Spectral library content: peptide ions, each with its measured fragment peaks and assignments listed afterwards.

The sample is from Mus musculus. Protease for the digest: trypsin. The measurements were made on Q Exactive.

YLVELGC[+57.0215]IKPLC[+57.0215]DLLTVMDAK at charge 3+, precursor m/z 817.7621
120.081 13
120.994 2
129.102 34 y1-H2O
133.043 4 imm(C(cam))
136.076 81 imm(Y)
147.113 12 y1
155.118 4
159.092 5
160.386 2
183.149 4
185.165 5 LV-CO internal
187.143 6 LT-CO internal
197.129 3 LT-H2O internal
199.181 3
201.034 3
201.123 16 y2-NH3
208.716 2
213.159 5 LV internal
215.139 4 LT internal
218.061 24 GC[+57.0215] internal
218.150 24 y2
229.117 22 VE internal
240.134 15
242.187 5 IK internal
243.135 4 EL internal
249.159 100 a2
254.150 4
269.259 3
277.154 70 b2
279.133 4
281.225 2
299.171 3
314.208 4 LTV internal
325.224 3
331.144 25 LGC[+57.0215] internal
333.177 12 y3
342.202 12 LVE internal
351.167 3
369.177 5
376.223 12 b3
406.195 5
464.218 16 y4
505.265 5 b4
599.286 7 PLC[+57.0215]DL internal
664.331 17 y6
777.419 12 y7
917.463 21 y16²⁺
1088.067 9 y19²⁺
1375.692 63 y12
Confidence: 0.99